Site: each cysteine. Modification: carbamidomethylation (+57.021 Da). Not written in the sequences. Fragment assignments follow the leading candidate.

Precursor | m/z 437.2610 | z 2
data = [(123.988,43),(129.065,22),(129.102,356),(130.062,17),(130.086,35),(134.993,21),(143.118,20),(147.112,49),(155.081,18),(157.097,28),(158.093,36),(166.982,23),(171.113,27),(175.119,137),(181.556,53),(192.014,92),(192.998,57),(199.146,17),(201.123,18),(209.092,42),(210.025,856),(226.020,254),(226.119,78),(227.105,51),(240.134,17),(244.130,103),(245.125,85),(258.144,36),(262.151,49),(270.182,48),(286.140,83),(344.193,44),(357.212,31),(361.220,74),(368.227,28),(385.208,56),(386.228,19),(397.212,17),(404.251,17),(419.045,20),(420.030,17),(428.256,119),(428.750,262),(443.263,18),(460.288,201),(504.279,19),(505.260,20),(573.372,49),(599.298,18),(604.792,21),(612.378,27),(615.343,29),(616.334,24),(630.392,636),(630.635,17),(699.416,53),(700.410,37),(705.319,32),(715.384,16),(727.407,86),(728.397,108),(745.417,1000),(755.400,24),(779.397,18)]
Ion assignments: 143.12 [internal-GI-CO], 158.09 [y1-NH3], 171.11 [internal-GI], 175.12 [y1], 199.15 [internal-VV], 226.12 [b2-H2O], 227.11 [b2-NH3], 244.13 [b2], 245.13 [y2-NH3], 262.15 [y2], 270.18 [internal-GIV], 286.14 [internal-N[Deamidated]GI], 344.19 [y3-NH3], 361.22 [y3], 385.21 [internal-N[Deamidated]GIV], 397.21 [b4-NH3], 428.26 [precursor-H2O++], 428.75 [precursor-NH3++], 443.26 [y4-NH3], 460.29 [y4], 573.37 [y5], 612.38 [b6], 630.39 [y6], 727.41 [y7-H2O], 728.40 [y7-NH3], 745.42 [y7]
Likeliest peptide: KN[Deamidated]GIVVSR, high
Modified residues: deamidation on N2
Formula: C37H68N12O12
Theoretical neutral mass: 872.5080 Da
Share of listed intensity explained: 58%
Bond coverage: 7 of 7
From protein: Mucin-5AC (MUC5AC, P98088)
Taxon: Homo sapiens
Precursor neutral mass: 872.507 Da

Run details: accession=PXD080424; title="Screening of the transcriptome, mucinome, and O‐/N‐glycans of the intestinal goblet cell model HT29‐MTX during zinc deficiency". Biological source: Homo sapiens. Proteins were subjected to digestion with trypsin. Run on Orbitrap Eclipse, fragmented with HCD.